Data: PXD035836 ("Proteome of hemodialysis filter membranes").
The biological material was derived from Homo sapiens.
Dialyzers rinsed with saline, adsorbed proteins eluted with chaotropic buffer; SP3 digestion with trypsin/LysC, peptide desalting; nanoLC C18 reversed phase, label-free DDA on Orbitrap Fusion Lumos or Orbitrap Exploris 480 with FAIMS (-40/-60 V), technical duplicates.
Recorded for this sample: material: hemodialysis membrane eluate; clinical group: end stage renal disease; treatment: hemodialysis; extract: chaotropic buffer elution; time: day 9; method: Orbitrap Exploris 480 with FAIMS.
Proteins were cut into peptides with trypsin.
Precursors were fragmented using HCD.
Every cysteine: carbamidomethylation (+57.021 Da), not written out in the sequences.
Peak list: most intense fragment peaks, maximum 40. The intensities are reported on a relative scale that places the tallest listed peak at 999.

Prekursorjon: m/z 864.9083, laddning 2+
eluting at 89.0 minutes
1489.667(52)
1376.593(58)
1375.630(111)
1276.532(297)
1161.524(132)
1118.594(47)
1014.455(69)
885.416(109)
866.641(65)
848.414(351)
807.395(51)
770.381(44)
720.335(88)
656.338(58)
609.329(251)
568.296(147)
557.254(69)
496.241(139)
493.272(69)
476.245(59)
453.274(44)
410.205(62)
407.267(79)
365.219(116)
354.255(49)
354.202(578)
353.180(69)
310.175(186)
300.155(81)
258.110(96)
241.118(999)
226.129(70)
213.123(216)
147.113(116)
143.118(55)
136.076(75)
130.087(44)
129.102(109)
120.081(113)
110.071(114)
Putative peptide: [+26.0157]-VDLVDFEDNYQFAK, probability 90%
Modifications: an acetaldehyde adduct on the N-terminus | Calculated monoisotopic mass: 1727.8043 Da | Error: -1.3 ppm | Backbone bonds with an ion: 11 of 13 | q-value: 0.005 | Precursor neutral mass: 1727.802 Da | Stretches of unproven order: V1-D2, F12-A13
Fragment ions:
m/z 241.118: b(2)
m/z 354.202: b(3)
m/z 1276.532: y(10)
m/z 213.123: a(2)
m/z 568.296: b(5)
m/z 1161.524: y(9)
m/z 147.113: y(1)
m/z 365.219: y(3)
m/z 120.081: imm F
m/z 1375.630: y(11)
m/z 129.102: y(1)-H2O
m/z 885.416: y(7)
m/z 136.076: imm Y
m/z 493.272: y(4)
m/z 1014.455: y(8)
m/z 476.245: y(4)-NH3
m/z 656.338: y(5)
m/z 130.087: y(1)-NH3
m/z 770.381: y(6)
m/z 453.274: b(4)